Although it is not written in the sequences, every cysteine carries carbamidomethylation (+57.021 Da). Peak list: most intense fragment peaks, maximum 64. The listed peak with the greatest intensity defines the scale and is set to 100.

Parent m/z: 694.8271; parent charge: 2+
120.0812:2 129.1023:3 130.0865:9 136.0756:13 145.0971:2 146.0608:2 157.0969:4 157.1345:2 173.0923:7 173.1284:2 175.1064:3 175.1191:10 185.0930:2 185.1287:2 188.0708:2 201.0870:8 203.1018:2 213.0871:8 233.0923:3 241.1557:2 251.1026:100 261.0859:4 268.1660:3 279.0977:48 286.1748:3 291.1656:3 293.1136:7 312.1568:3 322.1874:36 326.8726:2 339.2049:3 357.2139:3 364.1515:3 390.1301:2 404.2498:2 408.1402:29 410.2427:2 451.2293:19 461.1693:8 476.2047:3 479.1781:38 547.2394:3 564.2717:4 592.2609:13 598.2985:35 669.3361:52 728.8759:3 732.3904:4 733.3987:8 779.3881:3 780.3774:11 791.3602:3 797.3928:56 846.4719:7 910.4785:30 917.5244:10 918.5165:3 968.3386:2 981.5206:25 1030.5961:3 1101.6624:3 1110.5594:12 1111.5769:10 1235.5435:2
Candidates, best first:
1) DYEALQAFEFR 99%
PTMs: none; Theoretical neutral mass: 1387.6408 Da; Error: -0.9 ppm; Share of listed intensity explained: 80%; Cleavages seen: 9 of 10; Neutral mass: 1387.640 Da
Peaks accounted for: 120.0812: imm F, 136.0756: imm Y, 157.1345: internal-AL-CO, 173.0923: internal-EA-CO, 175.1191: y1, 185.1287: internal-AL, 201.0870: internal-EA, 251.1026: a2, 261.0859: b2-H2O, 279.0977: b2, 293.1136: internal-YE, 322.1874: y2, 364.1515: internal-YEA, 390.1301: b3-H2O, 408.1402: b3, 451.2293: y3, 461.1693: b4-H2O, 479.1781: b4, 592.2609: b5, 598.2985: y4, 669.3361: y5, 779.3881: y6-H2O, 791.3602: b7, 797.3928: y6, 910.4785: y7, 981.5206: y8, 1110.5594: y9

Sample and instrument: The sample was prepared from Homo sapiens. Frag. method: HCD.